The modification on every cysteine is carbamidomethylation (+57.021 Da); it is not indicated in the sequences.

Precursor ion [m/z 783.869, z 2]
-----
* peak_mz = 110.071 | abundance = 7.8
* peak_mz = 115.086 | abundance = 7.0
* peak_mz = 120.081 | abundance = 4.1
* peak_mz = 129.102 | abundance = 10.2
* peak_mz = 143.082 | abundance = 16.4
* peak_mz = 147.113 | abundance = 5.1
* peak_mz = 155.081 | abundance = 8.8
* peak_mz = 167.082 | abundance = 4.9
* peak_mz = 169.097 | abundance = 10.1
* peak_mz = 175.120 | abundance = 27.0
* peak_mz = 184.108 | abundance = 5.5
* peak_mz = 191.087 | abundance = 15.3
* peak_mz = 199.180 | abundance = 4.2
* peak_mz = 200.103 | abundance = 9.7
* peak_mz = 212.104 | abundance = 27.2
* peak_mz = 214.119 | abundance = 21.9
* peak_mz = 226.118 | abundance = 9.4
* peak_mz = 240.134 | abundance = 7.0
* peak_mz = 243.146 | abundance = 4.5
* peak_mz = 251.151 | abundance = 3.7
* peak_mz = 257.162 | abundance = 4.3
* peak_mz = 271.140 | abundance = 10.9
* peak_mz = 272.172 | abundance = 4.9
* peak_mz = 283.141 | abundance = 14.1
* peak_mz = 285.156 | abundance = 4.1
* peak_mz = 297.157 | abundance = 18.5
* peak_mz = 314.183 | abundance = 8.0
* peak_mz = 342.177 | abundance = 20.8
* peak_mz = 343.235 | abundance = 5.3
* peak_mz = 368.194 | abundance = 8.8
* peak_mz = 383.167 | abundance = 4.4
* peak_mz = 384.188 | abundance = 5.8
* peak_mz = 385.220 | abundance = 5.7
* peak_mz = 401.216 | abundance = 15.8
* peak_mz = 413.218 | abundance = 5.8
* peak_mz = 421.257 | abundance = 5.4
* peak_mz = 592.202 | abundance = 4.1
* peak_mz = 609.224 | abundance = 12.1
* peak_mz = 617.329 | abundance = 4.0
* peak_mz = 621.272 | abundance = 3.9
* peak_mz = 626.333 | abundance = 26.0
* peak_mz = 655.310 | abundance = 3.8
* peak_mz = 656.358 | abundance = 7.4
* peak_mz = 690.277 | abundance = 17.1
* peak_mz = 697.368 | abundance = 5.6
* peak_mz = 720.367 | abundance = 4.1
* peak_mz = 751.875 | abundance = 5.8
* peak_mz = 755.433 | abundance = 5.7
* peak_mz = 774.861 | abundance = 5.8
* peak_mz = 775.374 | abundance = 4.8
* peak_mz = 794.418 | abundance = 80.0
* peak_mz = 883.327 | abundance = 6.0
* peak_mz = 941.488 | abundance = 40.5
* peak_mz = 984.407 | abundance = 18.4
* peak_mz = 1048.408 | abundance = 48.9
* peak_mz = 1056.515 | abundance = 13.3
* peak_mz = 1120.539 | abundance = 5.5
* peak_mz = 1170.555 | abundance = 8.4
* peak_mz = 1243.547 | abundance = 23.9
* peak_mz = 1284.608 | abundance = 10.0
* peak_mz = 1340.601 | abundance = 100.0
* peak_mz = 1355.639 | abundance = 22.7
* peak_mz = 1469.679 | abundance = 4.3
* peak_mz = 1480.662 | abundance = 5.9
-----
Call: PNANNDFPAPQPER
Posterior probability: 99%
Modified residues: none; Elemental formula: C67H99N21O23; Matched intensity: 41%; Cleavages seen: 11 of 13; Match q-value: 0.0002; Organism: Streptomyces rimosus; Order taken from the database: P10-Q11, P12-E13
Peak annotations: 794.418 (y7), 941.488 (y8), 212.104 (b2), 175.120 (y1), 626.333 (y5), 1355.639 (y12), 297.157 (internal APQ), 401.216 (y3), 283.141 (b3), 1056.515 (y9), 609.224 (b6-NH3), 1284.608 (y11), 1170.555 (y10), 384.188 (y3-NH3), 413.218 (internal FPAP), 774.861 (precursor-H2O^2+), 697.368 (y6), 184.108 (a2), 1469.679 (y13), 120.081 (imm(F))

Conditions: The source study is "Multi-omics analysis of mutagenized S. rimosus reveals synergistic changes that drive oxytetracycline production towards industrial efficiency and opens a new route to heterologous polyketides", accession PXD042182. Sample organism: Streptomyces rimosus subsp. rimosus. The sample: material: cells. Protease: trypsin. The instrument in this experiment was Q Exactive HF. Note that fragments of known charge are reported as if singly charged.